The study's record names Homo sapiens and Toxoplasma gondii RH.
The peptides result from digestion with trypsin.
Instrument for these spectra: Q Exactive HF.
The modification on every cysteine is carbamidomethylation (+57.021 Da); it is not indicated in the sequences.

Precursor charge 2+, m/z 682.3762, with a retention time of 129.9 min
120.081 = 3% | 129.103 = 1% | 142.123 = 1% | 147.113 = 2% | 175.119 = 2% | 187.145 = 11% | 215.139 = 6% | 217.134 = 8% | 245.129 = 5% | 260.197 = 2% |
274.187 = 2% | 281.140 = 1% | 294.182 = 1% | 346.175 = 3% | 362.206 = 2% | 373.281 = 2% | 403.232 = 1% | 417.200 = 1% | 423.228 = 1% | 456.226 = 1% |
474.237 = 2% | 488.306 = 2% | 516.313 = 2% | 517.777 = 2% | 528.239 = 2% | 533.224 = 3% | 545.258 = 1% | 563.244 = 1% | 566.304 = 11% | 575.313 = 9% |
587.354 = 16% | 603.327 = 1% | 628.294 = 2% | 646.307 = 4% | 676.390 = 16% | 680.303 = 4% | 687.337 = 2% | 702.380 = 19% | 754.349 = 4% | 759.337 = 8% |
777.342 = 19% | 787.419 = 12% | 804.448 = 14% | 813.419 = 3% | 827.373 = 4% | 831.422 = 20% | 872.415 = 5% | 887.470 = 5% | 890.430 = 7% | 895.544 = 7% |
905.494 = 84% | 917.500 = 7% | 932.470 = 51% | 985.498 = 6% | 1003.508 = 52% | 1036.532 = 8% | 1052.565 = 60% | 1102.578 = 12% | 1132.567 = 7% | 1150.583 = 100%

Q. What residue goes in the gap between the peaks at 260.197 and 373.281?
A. Subtraction gives 113.084, which matches the residue mass of leucine or isoleucine (L/I) (113.084).

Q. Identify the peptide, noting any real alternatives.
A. LTPFTQSTDILK
Reliability: firm, 99%
Competing matches: none in contention

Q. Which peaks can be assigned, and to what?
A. 147.11 y1, 260.20 y2, 373.28 y3, 488.31 y4, 676.39 y6, 804.45 y7, 905.49 y8, 1052.57 y9, 575.31 y10 2+, 215.14 b2, 129.10 y1-H2O, 787.42 y7-NH3, 517.78 y9-H2O 2+, 566.30 y10-H2O 2+, 294.18 b3-H2O, 187.15 a2, 346.18 internal TPF, 417.20 internal STDI, 474.24 internal PFTQ, 120.08 imm(F)

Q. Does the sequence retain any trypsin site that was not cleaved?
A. Count: 0.

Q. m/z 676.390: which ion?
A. For m/z 676.390, the assignment is y6: the last 6 residues (STDILK), charge 1+.